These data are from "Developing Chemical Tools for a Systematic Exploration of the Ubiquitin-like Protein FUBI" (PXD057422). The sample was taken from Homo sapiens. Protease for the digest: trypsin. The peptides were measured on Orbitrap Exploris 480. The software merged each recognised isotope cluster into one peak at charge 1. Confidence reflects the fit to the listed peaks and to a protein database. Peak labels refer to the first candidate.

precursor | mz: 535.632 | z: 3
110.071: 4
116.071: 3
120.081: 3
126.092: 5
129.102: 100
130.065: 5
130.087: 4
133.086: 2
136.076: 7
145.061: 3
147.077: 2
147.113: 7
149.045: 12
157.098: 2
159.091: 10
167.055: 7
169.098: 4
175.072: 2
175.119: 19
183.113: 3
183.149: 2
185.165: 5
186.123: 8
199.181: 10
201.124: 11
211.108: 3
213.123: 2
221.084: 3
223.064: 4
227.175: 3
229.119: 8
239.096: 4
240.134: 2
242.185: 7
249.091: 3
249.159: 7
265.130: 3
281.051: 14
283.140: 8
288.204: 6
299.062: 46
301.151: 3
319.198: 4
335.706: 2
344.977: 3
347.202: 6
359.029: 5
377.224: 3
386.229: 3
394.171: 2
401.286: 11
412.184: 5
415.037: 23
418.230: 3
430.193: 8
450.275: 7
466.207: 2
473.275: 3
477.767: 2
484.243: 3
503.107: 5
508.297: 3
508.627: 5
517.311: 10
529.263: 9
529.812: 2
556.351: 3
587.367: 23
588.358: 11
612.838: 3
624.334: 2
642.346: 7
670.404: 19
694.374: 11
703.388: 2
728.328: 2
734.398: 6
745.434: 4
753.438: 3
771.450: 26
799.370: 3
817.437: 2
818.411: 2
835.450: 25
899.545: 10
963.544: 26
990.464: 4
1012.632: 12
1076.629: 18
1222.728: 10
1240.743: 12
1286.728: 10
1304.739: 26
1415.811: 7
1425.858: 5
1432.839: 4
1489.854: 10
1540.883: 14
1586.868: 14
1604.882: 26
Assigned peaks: 175.119 -> y1 +R; 288.204 -> y2 +L; 401.286 -> y3 +L; 587.367 -> y4 +W; 734.398 -> y5 +M[+15.9949]; 835.450 -> y6 +T; 418.230 -> y6++; 963.544 -> y7 +K; 1076.629 -> y8 +L; 588.358 -> y9++ +V; 1304.739 -> y10 +E; 1432.839 -> y11 +K; 1489.854 -> y12 +G; 745.434 -> y12++; 301.151 -> b3 +N[+0.9840]GK; 430.193 -> b4 +E; 529.263 -> b5 +V; 642.346 -> b6 +L; 670.404 -> y5-CH4SO; 771.450 -> y6-CH4SO; 817.437 -> y6-H2O; 386.229 -> y6-CH4SO++; 899.545 -> y7-CH4SO; 473.275 -> y7-H2O++; 1012.632 -> y8-CH4SO; 529.812 -> y8-H2O++; 556.351 -> y9-CH4SO++; 1240.743 -> y10-CH4SO; 1286.728 -> y10-H2O; 1415.811 -> y11-NH3; 1425.858 -> y12-CH4SO; 283.140 -> b3-H2O; 412.184 -> b4-H2O; 624.334 -> b6-H2O; 145.061 -> a2; 1604.882 -> p; 159.091 -> W immonium
Hits: {"N[+0.9840]GKEVLKTM[+15.9949]WLLR": "99%"}
Chemical formula: C72H121N19O20S
Theoretical neutral mass: 1603.8756 Da
Bonds covered: 12 of 12
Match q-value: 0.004
Protein: Avidin (AVD, P02701)
Residues: 112-124
Measured neutral mass: 1603.874 Da